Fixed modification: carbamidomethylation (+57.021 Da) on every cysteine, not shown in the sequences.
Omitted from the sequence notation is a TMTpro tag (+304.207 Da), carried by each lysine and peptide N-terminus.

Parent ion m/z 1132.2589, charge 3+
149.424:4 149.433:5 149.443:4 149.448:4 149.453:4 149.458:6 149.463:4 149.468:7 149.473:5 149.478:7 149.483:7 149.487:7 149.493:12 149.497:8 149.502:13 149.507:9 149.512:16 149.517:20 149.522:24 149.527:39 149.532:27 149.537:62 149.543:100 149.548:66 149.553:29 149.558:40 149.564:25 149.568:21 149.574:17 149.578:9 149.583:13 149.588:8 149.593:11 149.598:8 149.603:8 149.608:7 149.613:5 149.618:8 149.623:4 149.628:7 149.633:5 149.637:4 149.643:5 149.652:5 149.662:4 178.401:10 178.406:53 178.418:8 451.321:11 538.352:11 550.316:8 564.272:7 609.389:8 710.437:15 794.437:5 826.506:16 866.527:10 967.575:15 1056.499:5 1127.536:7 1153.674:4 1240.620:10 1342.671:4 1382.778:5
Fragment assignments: 451.32 (y1), 538.35 (y2), 609.39 (y3), 710.44 (y4), 866.53 (y6), 967.58 (y7), 1153.67 (y9), 1382.78 (y11), 550.32 (b3), 794.44 (b5), 1056.50 (b7), 1127.54 (b8), 1240.62 (b9)
Assignment: GTSPFM[+15.9949]DALTANGTTNIQTSVTGVTASK (high)
PTMs: oxidation on M6
Formula: C132[13C]14H242N34[15N]4O51S
Precursor mass error: -1.0 ppm
Bonds covered: 13 of 27
From protein: Chromodomain Y-like protein (CDYL, Q9Y232)
Organism: Homo sapiens
Order not fixed by the main ion series: G1-S3, P4-F5, M6-D7, T10-I17, Q18-T19, S20-V21, G23-V24

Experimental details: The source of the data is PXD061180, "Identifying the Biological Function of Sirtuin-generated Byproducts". The sample was taken from Homo sapiens. Experimental condition: strain: HCT116; material: cell lysate; extract: soluble fraction after 48-58 °C heat gradient; multiplexed treatments: water control, O-acetyl-ADP-ribose, ADP-ribose, nicotinamide, NAD, AMP (1 mM each). The enzyme used for digestion was trypsin. The measurements used Orbitrap Fusion Lumos as the mass spectrometer and HCD for fragmentation.